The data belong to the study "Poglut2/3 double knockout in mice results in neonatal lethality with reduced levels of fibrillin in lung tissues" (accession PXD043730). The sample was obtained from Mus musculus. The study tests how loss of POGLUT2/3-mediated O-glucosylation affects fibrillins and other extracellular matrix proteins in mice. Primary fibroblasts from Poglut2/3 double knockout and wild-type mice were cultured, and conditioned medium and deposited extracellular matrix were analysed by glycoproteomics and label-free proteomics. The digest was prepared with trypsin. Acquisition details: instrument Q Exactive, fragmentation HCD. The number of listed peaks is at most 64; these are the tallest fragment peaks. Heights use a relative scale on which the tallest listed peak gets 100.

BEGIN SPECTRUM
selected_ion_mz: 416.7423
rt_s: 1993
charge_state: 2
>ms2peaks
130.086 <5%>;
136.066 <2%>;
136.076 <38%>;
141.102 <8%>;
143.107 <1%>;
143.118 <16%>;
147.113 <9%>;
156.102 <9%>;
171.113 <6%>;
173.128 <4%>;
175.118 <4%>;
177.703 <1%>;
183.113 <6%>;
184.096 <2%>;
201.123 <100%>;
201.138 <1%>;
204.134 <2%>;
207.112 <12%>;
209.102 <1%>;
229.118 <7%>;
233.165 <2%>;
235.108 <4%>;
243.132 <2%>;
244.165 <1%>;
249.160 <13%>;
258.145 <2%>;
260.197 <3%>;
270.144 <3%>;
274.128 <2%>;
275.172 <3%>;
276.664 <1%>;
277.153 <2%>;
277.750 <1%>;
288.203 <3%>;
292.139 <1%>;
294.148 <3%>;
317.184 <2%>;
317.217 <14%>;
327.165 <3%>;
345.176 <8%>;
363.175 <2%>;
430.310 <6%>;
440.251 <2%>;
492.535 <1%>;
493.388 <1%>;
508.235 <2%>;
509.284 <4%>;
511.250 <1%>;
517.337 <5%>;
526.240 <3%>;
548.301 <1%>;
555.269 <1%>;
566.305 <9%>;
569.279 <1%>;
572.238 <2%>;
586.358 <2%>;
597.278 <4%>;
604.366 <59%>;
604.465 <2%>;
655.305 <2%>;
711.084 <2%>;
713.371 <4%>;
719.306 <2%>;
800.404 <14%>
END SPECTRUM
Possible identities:
  DISSIGLK, very high, 99%
Theoretical neutral mass: 831.4702 Da
Explained intensity: 54%
Bond coverage: 5 of 7
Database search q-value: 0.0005
Source protein: Cullin-associated NEDD8-dissociated protein 1 (Cand1, Q6ZQ38)
Protein positions: 104-111
Measured neutral mass: 831.470 Da
Ions assigned: a2 201.12 | y6 604.37 | internal-IG-CO 143.12 | y3 317.22 | y1 147.11 | internal-SSIG 345.18 | b2 229.12 | internal-IG 171.11 | y5 517.34 | y1-NH3 130.09 | y2 260.20 | y6-H2O 586.36 | internal-SIG 258.15